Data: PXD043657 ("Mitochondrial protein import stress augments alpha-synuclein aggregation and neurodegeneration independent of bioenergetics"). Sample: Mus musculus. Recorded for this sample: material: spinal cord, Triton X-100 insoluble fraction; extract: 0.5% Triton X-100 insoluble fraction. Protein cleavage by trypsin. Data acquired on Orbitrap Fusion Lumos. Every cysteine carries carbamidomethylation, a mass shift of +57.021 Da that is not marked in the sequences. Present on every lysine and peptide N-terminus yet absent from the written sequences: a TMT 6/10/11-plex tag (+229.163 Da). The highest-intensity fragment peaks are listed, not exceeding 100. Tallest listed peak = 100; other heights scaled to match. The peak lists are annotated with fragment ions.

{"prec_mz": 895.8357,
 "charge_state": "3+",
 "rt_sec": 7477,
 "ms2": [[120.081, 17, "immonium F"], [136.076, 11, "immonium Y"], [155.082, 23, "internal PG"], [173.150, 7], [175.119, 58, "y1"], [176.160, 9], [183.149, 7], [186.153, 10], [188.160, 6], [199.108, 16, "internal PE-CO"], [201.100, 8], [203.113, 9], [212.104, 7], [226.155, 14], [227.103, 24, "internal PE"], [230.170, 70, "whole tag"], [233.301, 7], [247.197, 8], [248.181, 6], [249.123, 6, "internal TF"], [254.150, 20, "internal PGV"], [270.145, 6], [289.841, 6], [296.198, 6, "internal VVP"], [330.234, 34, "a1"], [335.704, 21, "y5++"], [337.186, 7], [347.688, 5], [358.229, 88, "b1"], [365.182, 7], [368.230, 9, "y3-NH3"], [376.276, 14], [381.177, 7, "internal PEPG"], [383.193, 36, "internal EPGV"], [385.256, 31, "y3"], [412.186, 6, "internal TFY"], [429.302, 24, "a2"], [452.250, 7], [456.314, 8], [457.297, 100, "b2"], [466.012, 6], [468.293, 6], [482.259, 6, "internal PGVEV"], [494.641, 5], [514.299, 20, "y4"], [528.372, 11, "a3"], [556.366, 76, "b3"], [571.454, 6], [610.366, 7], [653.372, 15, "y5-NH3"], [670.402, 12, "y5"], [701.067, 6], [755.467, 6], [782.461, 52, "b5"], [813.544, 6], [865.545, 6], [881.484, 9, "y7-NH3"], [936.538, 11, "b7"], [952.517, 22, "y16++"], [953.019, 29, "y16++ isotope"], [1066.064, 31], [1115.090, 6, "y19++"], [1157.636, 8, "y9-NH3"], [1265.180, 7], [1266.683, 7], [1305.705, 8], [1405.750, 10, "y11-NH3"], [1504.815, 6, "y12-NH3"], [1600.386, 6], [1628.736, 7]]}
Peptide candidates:
* QVVPEPGVEVTFYLLDREPLR [probable, 90%]
Modifications: only the fixed ones
Formula: C121[13C]4H198N29[15N]O35
Calculated mass: 2684.4740 Da
Precursor error: +4.2 ppm
Intensity explained: 76%
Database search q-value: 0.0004
Protein match: Tyrosine-protein kinase JAK1 (Jak1, P52332)
Protein positions: 29-49
Neutral mass: 2684.485 Da
Residues whose order the peaks leave open: P4-E5, P6-G7, V8-D16, P19-L20